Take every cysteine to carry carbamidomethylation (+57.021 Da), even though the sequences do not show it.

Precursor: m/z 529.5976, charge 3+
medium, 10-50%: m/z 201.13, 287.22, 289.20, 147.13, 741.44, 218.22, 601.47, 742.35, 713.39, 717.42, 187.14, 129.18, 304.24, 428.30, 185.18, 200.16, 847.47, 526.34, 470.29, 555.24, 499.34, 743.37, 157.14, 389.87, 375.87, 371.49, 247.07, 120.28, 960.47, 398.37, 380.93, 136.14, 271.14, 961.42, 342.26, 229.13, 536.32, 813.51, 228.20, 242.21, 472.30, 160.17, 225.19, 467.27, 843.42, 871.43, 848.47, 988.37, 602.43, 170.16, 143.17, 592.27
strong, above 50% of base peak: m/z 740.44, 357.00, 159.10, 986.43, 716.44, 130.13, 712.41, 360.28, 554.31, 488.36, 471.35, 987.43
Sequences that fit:
1. FRYSWMDIQAAAK - secure
Precursor mass error: -0.1 ppm
Bond coverage: 11 of 12
From protein: GldK (pkn1_2, A0A1G5KD68)
Location: 210-222
Measured neutral mass: 1585.771 Da
Identified fragments:
y1-H2O: 129.18
Y immonium: 136.14
y1: 147.13
W immonium: 159.10
y2-H2O: 200.16
y2: 218.22
b2-NH3: 287.22
y3: 289.20
b2: 304.24
y4-H2O: 342.26
y4: 360.28
b3: 467.27
y5-H2O: 470.29
y5: 488.36
a4: 526.34
b4-H2O: 536.32
b4: 554.31
b4 M+1: 555.24
y6: 601.47
y6 M+1: 602.43
y7: 716.44
y7 M+1: 717.42
b5: 740.44
b5 M+1: 741.44
y8: 847.47
y8 M+1: 848.47
b6: 871.43
b7: 986.43
b7 M+1: 987.43

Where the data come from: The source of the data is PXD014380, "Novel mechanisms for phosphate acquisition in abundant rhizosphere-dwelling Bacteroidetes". The sample under study is from Flavobacterium sp. 316. Cultures in Minimal A medium (glucose) with 1.4 mM or 50 µM KH2PO4, harvested mid-exponential (~18 h); tryptic peptides, nanoLC reversed phase C18 (PepMap), Orbitrap Fusion, HCD with ion trap MS2, label-free quantification (MaxQuant). Conditions of this sample: strain: DSM2064 (UW101); treatment: phosphate deplete; dose: 50 µM KH2PO4; medium: Minimal A medium with glucose. Proteolysis: trypsin. The spectra were recorded on Orbitrap Fusion ETD. MS2 resolution: low (0.5 m/z tolerance).